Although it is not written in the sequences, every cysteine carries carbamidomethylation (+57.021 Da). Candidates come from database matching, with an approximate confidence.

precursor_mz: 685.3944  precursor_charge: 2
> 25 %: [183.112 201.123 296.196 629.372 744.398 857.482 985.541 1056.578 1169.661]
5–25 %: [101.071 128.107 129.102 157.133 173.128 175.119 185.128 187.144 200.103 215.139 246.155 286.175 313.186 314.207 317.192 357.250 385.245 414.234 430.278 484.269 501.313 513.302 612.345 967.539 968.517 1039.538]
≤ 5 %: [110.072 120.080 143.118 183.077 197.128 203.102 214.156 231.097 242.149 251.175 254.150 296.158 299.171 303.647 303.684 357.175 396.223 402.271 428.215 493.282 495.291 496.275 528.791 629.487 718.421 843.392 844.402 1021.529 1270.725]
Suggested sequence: VTLAQIDQALAAR - 99%
Mods: none
Molecular formula: C59H104N18O19
Calculated mass: 1368.7725 Da
Precursor error: +1.3 ppm
Share of listed intensity explained: 92%
Bond coverage: 11 of 12
Residues the ladder does not order: V1-T2
Annotation: 101.07 = imm(Q); 157.13 = internal LA-CO; 173.13 = a_2; 175.12 = y_1; 183.11 = b_2-H2O; 185.13 = internal LA; 187.14 = internal TL-CO; 197.13 = internal TL-H2O; 200.10 = internal AQ; 201.12 = b_2; 214.16 = internal QI-CO; 215.14 = internal TL; 242.15 = internal QI; 246.16 = y_2; 286.18 = internal TLA; 296.20 = b_3-H2O; 313.19 = internal LAQ; 314.21 = b_3; 317.19 = y_3; 357.18 = internal QID; 357.25 = a_4; 385.25 = b_4; 414.23 = internal TLAQ; 428.22 = internal AQID; 430.28 = y_4; 484.27 = y_9-H2O^2; 495.29 = b_5-H2O; 496.28 = b_5-NH3; 501.31 = y_5; 513.30 = b_5; 528.79 = y_10^2; 612.35 = y_6-NH3; 629.37 = y_6; 744.40 = y_7; 857.48 = y_8; 967.54 = y_9-H2O; 968.52 = y_9-NH3; 985.54 = y_9; 1056.58 = y_10; 1169.66 = y_11

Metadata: The sample material stems from Burkholderia sp. H5.7(2011). Sample details: strain: SRS-46; genome: SAMN08567954; material: cells; treatment: untreated (no uranium); dose: 0 µM uranium; time: 1 day; medium: 4 M medium with 0.04% yeast extract. The proteins had been digested by trypsin. These spectra were measured on Q Exactive.